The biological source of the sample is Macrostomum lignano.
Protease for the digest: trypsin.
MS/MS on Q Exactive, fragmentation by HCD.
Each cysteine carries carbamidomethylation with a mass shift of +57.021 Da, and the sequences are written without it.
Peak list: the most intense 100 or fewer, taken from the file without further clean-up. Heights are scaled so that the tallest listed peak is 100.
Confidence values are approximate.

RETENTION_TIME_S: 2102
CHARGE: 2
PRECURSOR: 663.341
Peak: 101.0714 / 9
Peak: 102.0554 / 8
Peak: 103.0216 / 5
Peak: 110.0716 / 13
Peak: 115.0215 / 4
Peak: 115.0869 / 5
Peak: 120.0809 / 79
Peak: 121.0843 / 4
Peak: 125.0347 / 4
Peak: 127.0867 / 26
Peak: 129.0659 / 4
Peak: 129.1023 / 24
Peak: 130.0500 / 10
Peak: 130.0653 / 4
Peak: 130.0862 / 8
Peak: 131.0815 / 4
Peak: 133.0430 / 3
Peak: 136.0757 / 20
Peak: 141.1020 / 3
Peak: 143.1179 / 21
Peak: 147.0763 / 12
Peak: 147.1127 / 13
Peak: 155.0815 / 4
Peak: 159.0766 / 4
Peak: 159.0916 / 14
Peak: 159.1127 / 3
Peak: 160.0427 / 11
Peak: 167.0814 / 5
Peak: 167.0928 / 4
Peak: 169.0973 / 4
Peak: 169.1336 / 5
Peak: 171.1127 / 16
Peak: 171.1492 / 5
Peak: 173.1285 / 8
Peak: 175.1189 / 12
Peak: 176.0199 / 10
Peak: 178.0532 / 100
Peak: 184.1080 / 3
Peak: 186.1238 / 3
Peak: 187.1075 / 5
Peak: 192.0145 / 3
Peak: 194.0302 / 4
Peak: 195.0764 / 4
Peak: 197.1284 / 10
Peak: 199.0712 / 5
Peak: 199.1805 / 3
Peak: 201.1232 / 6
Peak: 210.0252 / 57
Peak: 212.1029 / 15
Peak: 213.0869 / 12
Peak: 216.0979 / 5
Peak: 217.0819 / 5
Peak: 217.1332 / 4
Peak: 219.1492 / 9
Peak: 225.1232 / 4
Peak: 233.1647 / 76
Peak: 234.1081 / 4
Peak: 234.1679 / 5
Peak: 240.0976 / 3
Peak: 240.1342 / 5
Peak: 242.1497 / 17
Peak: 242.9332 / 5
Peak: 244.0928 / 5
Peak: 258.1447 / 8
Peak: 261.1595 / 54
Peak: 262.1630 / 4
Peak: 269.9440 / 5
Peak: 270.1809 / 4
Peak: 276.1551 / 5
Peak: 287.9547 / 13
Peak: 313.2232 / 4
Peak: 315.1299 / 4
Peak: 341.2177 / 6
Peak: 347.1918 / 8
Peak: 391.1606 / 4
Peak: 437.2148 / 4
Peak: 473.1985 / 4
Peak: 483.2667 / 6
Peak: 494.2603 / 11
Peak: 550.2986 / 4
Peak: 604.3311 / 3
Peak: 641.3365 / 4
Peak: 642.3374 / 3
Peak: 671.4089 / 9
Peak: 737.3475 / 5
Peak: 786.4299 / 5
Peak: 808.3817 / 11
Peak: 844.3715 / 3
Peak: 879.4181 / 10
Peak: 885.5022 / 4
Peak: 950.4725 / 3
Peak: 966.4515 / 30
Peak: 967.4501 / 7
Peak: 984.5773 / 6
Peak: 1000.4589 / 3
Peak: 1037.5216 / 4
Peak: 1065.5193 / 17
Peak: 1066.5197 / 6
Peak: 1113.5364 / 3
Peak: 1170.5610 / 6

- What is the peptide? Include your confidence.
  1. LFVSAANEFAEK: 0.99

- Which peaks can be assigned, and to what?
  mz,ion
102.0554,immonium E
120.0809,immonium F
121.0843,immonium F M+1
129.1023,y1-H2O
130.0862,y1-NH3
147.1127,y1
233.1647,a2
234.1679,a2 M+1
258.1447,y2-H2O
261.1595,b2
262.1630,b2 M+1
276.1551,y2
315.1299,internal ANE
347.1918,y3
391.1606,internal NEF
494.2603,y4
737.3475,y6
808.3817,y7
879.4181,y8
966.4515,y9
967.4501,y9 M+1
1065.5193,y10
1066.5197,y10 M+1